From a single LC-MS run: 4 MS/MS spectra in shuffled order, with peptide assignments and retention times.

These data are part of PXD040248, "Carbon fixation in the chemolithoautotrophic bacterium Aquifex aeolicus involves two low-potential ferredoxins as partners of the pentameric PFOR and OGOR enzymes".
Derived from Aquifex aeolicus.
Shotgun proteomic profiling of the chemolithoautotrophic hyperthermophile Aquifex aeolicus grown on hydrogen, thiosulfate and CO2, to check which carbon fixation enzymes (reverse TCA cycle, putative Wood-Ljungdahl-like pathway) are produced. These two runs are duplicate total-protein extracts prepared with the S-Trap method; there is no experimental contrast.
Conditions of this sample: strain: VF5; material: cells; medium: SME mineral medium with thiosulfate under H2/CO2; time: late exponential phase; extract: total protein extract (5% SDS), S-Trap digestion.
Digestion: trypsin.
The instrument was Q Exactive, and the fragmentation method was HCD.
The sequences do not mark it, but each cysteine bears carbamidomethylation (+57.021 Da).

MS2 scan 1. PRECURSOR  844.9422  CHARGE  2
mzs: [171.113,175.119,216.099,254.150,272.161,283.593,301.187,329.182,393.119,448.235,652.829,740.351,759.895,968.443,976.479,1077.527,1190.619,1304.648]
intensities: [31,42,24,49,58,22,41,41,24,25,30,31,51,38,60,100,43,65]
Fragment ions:
| m/z | ion |
|---|---|
| 448.235 | y4 |
| 740.351 | y6 +EY |
| 976.479 | y8 +HV |
| 1077.527 | y9 +T |
| 1190.619 | y10 +I |
| 1304.648 | y11 +N |
| 652.829 | y11²⁺ |
| 759.895 | y13²⁺ +TI |
| 171.113 | b2 +GI |
| 272.161 | b3 +T |
| 301.187 | y3-H2O |
| 254.150 | b3-H2O |
| 329.182 | internal TIN |
ID: GITINITHVEYETAK
Match probability: 0.99
Also possible: nothing close
Eluted at 104.9 min

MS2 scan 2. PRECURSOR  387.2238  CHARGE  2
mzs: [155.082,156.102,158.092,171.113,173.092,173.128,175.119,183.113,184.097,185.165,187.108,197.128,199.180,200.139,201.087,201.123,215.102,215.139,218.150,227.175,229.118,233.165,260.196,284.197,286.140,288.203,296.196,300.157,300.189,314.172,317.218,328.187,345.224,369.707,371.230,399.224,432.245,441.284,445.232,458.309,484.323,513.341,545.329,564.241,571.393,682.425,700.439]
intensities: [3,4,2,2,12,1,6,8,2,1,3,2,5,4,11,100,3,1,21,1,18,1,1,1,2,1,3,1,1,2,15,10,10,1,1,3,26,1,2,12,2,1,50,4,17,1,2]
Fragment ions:
| m/z | ion |
|---|---|
| 218.150 | y2 +AK |
| 317.218 | y3 +V |
| 432.245 | y4 +D |
| 545.329 | y5 +I |
| 229.118 | b2 +DL |
| 200.139 | y2-H2O |
| 300.189 | y3-NH3 |
| 201.123 | a2 |
| 171.113 | internal VA |
| 187.108 | internal DV-CO |
| 199.180 | internal LI-CO |
| 215.102 | internal DV |
| 227.175 | internal LI |
| 286.140 | internal DVA |
| 328.187 | internal IDV |
| 399.224 | internal IDVA |
ID: DLIDVAK
Match probability: 0.95
Also possible: nothing close
Eluted at 73.2 min

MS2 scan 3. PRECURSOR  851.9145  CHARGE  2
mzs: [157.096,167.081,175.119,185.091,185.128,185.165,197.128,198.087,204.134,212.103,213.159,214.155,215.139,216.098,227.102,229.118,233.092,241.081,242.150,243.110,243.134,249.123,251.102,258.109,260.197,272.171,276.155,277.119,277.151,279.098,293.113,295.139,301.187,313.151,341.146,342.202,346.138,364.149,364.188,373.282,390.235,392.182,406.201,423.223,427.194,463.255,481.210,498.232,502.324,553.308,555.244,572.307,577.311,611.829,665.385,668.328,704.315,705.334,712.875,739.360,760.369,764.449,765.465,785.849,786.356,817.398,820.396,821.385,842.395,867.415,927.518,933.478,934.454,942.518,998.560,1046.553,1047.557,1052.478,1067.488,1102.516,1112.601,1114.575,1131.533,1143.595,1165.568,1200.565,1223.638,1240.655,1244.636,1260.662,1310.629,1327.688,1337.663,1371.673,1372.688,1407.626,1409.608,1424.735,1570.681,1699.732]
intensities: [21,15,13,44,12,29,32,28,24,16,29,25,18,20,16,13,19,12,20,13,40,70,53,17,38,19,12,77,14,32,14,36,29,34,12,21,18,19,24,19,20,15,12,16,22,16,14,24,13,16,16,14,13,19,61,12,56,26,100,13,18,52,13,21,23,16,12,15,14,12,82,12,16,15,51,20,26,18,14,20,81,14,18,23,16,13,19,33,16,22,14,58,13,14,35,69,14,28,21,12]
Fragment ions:
| m/z | ion |
|---|---|
| 260.197 | y2 +IK |
| 373.282 | y3 +I |
| 502.324 | y4 +E |
| 665.385 | y5 +Y |
| 764.449 | y6 +V |
| 927.518 | y7 +Y |
| 998.560 | y8 +A |
| 1112.601 | y9 +N |
| 1240.655 | y10 +Q |
| 1327.688 | y11 +S |
| 1424.735 | y12 +P |
| 712.875 | y12²⁺ |
| 279.098 | b2 +YD |
| 1223.638 | y10-NH3 |
| 611.829 | y10-H2O²⁺ |
| 251.102 | a2 |
| 295.139 | internal PSQ-H2O |
| 313.151 | internal PSQ |
| 392.182 | internal VYE |
| 427.194 | internal PSQN |
| 498.232 | internal PSQNA |
| 555.244 | internal YVYE |
ID: YDPSQNAYVYEIIK
Match probability: 0.90
Also possible: nothing close
Eluted at 127.9 min

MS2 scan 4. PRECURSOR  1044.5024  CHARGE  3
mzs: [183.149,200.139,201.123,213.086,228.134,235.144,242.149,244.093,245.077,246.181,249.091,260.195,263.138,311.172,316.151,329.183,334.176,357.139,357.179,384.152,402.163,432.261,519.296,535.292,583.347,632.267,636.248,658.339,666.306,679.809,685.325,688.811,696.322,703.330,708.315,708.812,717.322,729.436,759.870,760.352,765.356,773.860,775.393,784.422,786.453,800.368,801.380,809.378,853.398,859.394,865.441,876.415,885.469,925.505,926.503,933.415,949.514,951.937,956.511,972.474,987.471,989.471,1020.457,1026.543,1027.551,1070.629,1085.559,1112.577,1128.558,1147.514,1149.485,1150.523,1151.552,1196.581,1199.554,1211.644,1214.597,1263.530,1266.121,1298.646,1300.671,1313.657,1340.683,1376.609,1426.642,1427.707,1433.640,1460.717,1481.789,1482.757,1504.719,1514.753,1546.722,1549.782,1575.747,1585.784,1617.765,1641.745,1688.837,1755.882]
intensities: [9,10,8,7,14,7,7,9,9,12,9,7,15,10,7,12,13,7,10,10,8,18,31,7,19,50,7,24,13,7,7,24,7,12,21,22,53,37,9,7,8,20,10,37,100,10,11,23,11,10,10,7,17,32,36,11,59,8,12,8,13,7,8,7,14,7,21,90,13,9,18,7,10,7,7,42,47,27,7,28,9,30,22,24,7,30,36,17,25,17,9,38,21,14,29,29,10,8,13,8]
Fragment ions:
| m/z | ion |
|---|---|
| 246.181 | y2 +VK |
| 432.261 | y3 +W |
| 519.296 | y4 +S |
| 729.436 | y6 +PI |
| 786.453 | y7 +G |
| 949.514 | y8 +Y |
| 1112.577 | y9 +Y |
| 1211.644 | y10 +V |
| 1340.683 | y11 +E |
| 1427.707 | y12 +S |
| 1514.753 | y13 +S |
| 1585.784 | y14 +A |
| 1755.882 | y16 +GI |
| 249.091 | b2 +TM(ox) |
| 636.248 | b5 +YSH |
| 933.415 | b8 +PSL |
| 1020.457 | b9 +S |
| 1149.485 | b10 +E |
| 1263.530 | b11 +N |
| 632.267 | b11²⁺ |
| 1376.609 | b12 +I |
| 688.811 | b12²⁺ |
| 1433.640 | b13 +G |
| 717.322 | b13²⁺ |
| 1546.722 | b14 +I |
| 773.860 | b14²⁺ |
| 1617.765 | b15 +A |
| 809.378 | b15²⁺ |
| 679.809 | b12-H2O²⁺ |
| 708.315 | b13-H2O²⁺ |
| 708.812 | b13-NH3²⁺ |
| 765.356 | b14-NH3²⁺ |
| 800.368 | b15-H2O²⁺ |
| 951.937 | b18-H2O²⁺ |
| 384.152 | a3 |
| 200.139 | internal NI-CO |
| 201.123 | internal SL |
| 228.134 | internal NI |
| 235.144 | internal VY-CO |
| 242.149 | internal GIA |
| 244.093 | internal EN |
| 263.138 | internal VY |
| 316.151 | internal SEV |
| 329.183 | internal GIAS |
| 357.179 | internal ENI |
ID: TM(ox)YSHPSLSENIGIASSEVYYGPISWVK
Match probability: 0.99
Also possible: nothing close
Eluted at 135.4 min